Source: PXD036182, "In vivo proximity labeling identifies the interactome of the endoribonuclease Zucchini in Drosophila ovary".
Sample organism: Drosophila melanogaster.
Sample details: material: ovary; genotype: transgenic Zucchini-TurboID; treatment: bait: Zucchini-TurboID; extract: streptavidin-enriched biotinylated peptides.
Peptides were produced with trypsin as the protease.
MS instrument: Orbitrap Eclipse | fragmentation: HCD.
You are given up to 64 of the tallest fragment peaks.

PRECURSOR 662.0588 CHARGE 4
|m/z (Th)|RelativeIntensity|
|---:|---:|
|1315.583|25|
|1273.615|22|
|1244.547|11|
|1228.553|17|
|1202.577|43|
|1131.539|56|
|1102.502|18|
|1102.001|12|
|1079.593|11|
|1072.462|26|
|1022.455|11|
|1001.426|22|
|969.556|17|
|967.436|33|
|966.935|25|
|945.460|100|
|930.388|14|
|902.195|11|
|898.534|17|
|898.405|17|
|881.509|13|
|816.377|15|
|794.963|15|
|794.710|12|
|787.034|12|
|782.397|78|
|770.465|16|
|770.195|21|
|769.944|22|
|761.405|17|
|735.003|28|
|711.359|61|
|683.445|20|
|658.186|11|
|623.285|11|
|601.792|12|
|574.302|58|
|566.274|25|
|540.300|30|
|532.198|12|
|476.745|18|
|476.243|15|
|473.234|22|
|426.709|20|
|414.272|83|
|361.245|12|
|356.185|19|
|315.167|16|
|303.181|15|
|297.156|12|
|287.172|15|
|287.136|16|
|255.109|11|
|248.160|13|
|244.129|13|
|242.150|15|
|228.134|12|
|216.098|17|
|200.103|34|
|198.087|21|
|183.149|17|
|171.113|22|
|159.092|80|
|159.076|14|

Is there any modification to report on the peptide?
Yes, it is modified: carbamidomethylation on C13 and carbamidomethylation on C21.

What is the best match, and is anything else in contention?
GAASGVAAQHSQC(+57.02)FAAWYAHC(+57.02)PGLK
Probability correct: 0.99

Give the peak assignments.
y(4) = 414.272, y(5) +C(+57.02) = 574.302, y(6) +H = 711.359, y(6)++ = 356.185, y(7) +A = 782.397, y(8) +Y = 945.460, y(8)++ = 473.234, y(9) +W = 1131.539, y(9)++ = 566.274, y(10) +A = 1202.577, y(10)++ = 601.792, y(11) +A = 1273.615, y(15)++ = 898.405, y(16)++ +H = 966.935, y(19)++ +AAQ = 1102.001, y(19)+++ = 735.003, y(21)+++ +GV = 787.034, b(3) +GAA = 200.103, b(4) +S = 287.136, y(17)-NH3++ = 1022.455, int(AS) = 159.076, int(VA) = 171.113, int(SQ-H2O) = 198.087, int(SQ) = 216.098, int(GVA) = 228.134, int(VAA) = 242.150, int(SGV) = 244.129, int(ASGV) = 315.167, int(YAHC(+57.02)) = 532.198, immonium W = 159.092, y(16)++ 13C = 967.436, y(19)++ 13C = 1102.502